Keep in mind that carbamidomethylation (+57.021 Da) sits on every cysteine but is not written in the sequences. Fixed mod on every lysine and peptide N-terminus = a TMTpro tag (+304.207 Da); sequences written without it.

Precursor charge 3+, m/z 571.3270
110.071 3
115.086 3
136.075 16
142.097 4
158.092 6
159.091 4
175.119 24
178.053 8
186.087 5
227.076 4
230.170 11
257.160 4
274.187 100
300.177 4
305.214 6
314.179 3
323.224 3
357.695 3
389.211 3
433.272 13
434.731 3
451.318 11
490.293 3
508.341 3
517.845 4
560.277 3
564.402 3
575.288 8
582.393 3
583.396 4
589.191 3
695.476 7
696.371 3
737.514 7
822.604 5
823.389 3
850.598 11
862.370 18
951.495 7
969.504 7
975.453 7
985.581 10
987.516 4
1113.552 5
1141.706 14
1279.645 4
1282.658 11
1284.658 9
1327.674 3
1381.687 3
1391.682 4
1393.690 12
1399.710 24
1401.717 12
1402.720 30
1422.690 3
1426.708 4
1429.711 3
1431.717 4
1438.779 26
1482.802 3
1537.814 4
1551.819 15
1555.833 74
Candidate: KLPSCEDVR (prob. 99%)
Modified residues: only the fixed ones; Theoretical neutral mass: 1710.9584 Da; Residues whose order the peaks leave open: P3-S4, C5-E6
Annotation: y1-NH3 = 158.09 | y1 = 175.12 | y2-NH3 = 257.16 | y2 = 274.19 | whole tag = 305.21 | y3 = 389.21 | b4^2+ = 517.85 | internal PSCED = 589.19 | b1 = 737.51 | a2 = 822.60 | b2 = 850.60 | y7 = 862.37 | y8 = 975.45 | b7 = 1438.78

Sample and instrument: The peptides come from proteins digested with trypsin. The instrument used was Orbitrap Exploris 480. Where isotope peaks gave a fragment's charge, it was converted to its singly charged m/z.